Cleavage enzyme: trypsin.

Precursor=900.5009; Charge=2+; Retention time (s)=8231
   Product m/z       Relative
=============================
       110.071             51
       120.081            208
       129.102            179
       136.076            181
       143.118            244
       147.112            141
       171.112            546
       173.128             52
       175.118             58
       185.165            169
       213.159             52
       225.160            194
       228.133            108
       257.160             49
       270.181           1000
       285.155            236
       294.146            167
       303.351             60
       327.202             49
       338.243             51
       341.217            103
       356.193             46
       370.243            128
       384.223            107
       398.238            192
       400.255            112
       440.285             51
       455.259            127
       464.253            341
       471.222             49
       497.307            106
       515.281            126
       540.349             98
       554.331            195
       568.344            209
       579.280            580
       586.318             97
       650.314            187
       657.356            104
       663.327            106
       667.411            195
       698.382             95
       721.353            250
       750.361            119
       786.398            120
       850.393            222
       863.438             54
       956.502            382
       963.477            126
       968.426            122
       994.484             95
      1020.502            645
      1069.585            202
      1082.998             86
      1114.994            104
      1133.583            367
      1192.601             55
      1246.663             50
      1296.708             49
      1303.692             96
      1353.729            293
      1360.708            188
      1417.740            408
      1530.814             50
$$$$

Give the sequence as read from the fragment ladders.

The precursor has m/z 900.5009 and charge 2+, which gives a neutral mass of 1798.987 Da.

y series, C-terminal residue first, counted from water plus a proton (19.018):
y1 147.112: +128.094 = K
y2 294.146: +147.034 = M(+15.99)
y4 464.253: +170.107 = a gap that may be A + V, or G + L/I (this step gives no order)
y5 579.280: +115.027 = tentatively D
y6 650.314: +71.034 = A
y7 721.353: +71.039 = A
y8 850.393: +129.040 = E
y9 963.477: +113.084 = L/I
y10 1020.502: +57.025 = G
y11 1133.583: +113.081 = L/I
y12 1246.663: +113.080 = L/I
y13 1303.692: +57.029 = G
y14 1360.708: +57.016 = G
y15 1417.740: +57.032 = G
y16 1530.814: +113.074 = L/I
How far from the last y ion to MH+? 269.18 = a gap that may be L/I + R (this step gives no order)

Start at 1.007 (a proton) and follow the b series from the N-terminus:
b2 171.112: +170.105 = a gap that may be A + V, or G + L/I (this step gives no order)
b3 270.181: +99.069 = V
b5 440.285: +170.104 = a gap that may be A + V, or G + L/I (this step gives no order)
b6 497.307: +57.022 = G
b7 554.331: +57.024 = G
b8 667.411: +113.080 = L/I

Together the steps give [gap 170.105]VLGGGLLGLEAA[gap 115.027][gap 170.107]M(+15.99)K, with each open stretch written as its mass. Each L may be isoleucine.

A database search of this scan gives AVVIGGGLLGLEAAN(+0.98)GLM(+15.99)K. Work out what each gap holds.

- AV: calculated 170.106, observed 170.105
- N(+0.98): calculated 115.027, observed 115.027
- GL: calculated 170.106, observed 170.107
The peptide's calculated mass is 1798.986 Da.

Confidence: 99%
Explained peaks:
147.112	y1
294.146	y2
464.253	y4
579.280	y5
650.314	y6
721.353	y7
850.393	y8
963.477	y9
1020.502	y10
1133.583	y11
1246.663	y12
1303.692	y13
1360.708	y14
1417.740	y15
1530.814	y16
171.112	b2
270.181	b3
440.285	b5
497.307	b6
554.331	b7
667.411	b8
129.102	y1-H2O
400.255	y4-CH4SO
515.281	y5-CH4SO
586.318	y6-CH4SO
657.356	y7-CH4SO
786.398	y8-CH4SO
956.502	y10-CH4SO
1069.585	y11-CH4SO
1296.708	y14-CH4SO
1353.729	y15-CH4SO
143.118	a2
185.165	internal-VI-CO
213.159	internal-VI
228.133	internal-IGG
285.155	internal-IGGG
327.202	internal-VIGG
341.217	internal-GGLL